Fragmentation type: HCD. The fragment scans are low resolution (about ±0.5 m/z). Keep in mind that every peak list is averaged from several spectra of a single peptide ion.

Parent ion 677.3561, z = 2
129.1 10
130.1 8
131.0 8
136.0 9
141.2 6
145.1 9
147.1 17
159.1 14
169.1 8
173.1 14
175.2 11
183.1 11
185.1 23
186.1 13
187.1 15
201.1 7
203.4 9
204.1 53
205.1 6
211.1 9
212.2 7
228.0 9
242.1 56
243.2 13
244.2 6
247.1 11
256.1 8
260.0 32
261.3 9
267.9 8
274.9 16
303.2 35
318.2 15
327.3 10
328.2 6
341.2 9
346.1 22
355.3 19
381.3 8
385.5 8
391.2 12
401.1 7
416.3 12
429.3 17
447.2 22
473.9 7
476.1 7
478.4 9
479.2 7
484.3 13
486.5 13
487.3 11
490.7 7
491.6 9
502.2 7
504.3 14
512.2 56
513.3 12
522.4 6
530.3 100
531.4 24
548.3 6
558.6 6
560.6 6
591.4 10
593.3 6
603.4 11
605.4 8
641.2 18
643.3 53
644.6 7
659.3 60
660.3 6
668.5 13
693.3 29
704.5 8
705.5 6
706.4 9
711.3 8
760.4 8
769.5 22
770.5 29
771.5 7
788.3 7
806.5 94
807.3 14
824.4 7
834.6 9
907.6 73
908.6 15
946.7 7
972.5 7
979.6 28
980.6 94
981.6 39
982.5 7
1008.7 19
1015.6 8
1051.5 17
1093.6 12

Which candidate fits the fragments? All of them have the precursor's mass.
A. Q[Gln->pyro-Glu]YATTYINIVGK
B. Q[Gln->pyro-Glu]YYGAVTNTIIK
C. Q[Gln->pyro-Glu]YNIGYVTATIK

Q[Gln->pyro-Glu]YATTYINIVGK, candidate A. A count of matched b and y ions gives 16 for A, 6 for B and 4 for C.

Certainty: very strong, 99%
Fragment matches:
147.1,y1
204.1,y2
303.2,y3
416.3,y4
530.3,y5
643.3,y6
806.5,y7
907.6,y8
1008.7,y9
346.1,b3
447.2,b4
548.3,b5
711.3,b6
824.4,b7
1051.5,b9
129.1,y1-18
187.1,y2-17
512.2,y5-18
429.3,b4-18
693.3,b6-18
247.1,a2
318.2,a3
668.5,p-18^2+
136.0,imm Y
531.4,y5 13C
908.6,y8 13C